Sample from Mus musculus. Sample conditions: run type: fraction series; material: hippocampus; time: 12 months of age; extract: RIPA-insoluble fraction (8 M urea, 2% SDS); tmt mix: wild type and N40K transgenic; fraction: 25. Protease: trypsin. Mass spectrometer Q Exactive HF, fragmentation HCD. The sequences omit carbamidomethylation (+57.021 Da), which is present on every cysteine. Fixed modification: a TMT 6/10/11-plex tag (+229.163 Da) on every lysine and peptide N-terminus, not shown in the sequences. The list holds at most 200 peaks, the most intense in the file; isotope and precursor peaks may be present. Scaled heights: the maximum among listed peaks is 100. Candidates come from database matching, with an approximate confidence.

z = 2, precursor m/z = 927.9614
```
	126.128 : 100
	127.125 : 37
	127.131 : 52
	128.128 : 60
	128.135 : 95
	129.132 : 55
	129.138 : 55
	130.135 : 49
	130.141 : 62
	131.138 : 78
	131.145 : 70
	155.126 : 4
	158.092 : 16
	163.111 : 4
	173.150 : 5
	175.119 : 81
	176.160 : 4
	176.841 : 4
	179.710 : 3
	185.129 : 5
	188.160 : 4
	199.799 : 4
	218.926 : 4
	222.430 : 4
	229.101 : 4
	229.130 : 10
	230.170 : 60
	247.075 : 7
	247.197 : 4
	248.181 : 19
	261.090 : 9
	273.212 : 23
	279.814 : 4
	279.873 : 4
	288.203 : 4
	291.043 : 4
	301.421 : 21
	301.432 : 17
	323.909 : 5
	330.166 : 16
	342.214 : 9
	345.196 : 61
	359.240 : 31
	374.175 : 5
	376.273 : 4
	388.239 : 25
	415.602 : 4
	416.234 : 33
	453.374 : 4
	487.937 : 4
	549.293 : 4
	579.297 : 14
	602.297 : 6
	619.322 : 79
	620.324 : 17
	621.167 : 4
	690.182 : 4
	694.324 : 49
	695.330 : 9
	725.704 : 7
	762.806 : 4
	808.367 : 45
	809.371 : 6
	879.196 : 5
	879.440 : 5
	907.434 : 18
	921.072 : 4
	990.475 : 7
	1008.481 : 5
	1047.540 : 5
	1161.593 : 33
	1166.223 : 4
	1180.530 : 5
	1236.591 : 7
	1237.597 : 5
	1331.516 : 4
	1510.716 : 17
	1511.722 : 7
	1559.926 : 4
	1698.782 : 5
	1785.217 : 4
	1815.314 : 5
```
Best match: DAYDNVTLDMELAR
ID confidence: very strong
Runners-up: nothing close
Formula: C76[13C]4H128N19[15N]O28S
Calculated mass: 1853.9032 Da
Explained intensity: 86%
Cleavages seen: 10 of 13
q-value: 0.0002
Source protein: Proline dehydrogenase 1, mitochondrial (Prodh, Q9WU79)
Protein positions: 417-430
Organism: Mus musculus
Observed mass: 1853.908 Da
Explained peaks: 175.119 -> y1 | 359.240 -> y3 | 619.322 -> y5 | 1047.540 -> y9 | 1161.593 -> y10 | 1510.716 -> y13 | 345.196 -> b1 | 416.234 -> b2 | 579.297 -> b3 | 694.324 -> b4 | 808.367 -> b5 | 907.434 -> b6 | 1008.481 -> b7 | 1236.591 -> b9 | 158.092 -> y1-NH3 | 229.130 -> y2-NH3 | 342.214 -> y3-NH3 | 602.297 -> y5-NH3 | 990.475 -> b7-H2O | 388.239 -> a2 | 879.440 -> a6 | 185.129 -> internal LA | 247.075 -> internal DM | 261.090 -> internal ME | 330.166 -> internal TLD | 374.175 -> internal MEL | 230.170 -> cleaved tag | 126.128 -> reporter ion | 127.125 -> reporter ion | 127.131 -> reporter ion | 128.128 -> reporter ion | 128.135 -> reporter ion | 129.132 -> reporter ion | 129.138 -> reporter ion | 130.135 -> reporter ion | 130.141 -> reporter ion | 131.138 -> reporter ion | 131.145 -> reporter ion | 620.324 -> y5 isotope | 695.330 -> b4 isotope | 809.371 -> b5 isotope | 1237.597 -> b9 isotope | 1511.722 -> y13 isotope